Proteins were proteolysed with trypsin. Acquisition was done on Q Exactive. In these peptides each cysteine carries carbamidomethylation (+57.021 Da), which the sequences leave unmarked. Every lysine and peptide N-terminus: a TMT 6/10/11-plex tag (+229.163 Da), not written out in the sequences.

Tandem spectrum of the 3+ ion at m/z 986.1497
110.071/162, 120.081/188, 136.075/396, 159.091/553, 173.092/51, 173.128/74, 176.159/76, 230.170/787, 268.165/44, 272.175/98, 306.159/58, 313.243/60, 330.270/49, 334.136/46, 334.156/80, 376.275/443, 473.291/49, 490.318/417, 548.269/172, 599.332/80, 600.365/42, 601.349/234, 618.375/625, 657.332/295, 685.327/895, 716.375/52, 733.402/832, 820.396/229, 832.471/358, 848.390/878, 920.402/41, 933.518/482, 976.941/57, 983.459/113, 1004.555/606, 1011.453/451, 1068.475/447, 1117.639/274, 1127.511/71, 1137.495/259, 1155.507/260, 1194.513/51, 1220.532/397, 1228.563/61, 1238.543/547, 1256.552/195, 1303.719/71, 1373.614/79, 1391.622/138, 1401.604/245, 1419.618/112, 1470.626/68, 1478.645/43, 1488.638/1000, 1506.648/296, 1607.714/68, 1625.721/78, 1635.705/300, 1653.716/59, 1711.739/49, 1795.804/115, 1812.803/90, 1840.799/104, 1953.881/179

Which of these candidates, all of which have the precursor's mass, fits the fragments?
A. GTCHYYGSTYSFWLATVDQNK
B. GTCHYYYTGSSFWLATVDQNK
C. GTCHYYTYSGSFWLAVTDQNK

The answer is A. Match counts for b and y ions: 21 for A, 18 for B and 17 for C.

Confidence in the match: confident
Matched peaks: 376.275 -> y1 +K | 490.318 -> y2 +N | 618.375 -> y3 +Q | 733.402 -> y4 +D | 832.471 -> y5 +V | 933.518 -> y6 +T | 1004.555 -> y7 +A | 1117.639 -> y8 +L | 1303.719 -> y9 +W | 548.269 -> b3 +GTC | 685.327 -> b4 +H | 848.390 -> b5 +Y | 1011.453 -> b6 +Y | 1068.475 -> b7 +G | 1155.507 -> b8 +S | 1256.552 -> b9 +T | 1419.618 -> b10 +Y | 1506.648 -> b11 +S | 1653.716 -> b12 +F | 920.402 -> b13^2 +W | 976.941 -> b14^2 +L | 473.291 -> y2-NH3 | 600.365 -> y3-H2O | 601.349 -> y3-NH3 | 716.375 -> y4-NH3 | 1137.495 -> b8-H2O | 1238.543 -> b9-H2O | 1401.604 -> b10-H2O | 1488.638 -> b11-H2O | 1635.705 -> b12-H2O | 657.332 -> a4 | 820.396 -> a5 | 983.459 -> a6 | 1127.511 -> a8 | 1228.563 -> a9 | 1391.622 -> a10 | 1478.645 -> a11 | 1625.721 -> a12 | 173.092 -> int(AT) | 306.159 -> int(FW-CO) | 334.156 -> int(FW) | 110.071 -> Imm-H | 120.081 -> Imm-F | 136.075 -> Imm-Y | 159.091 -> Imm-W | 230.170 -> cleaved tag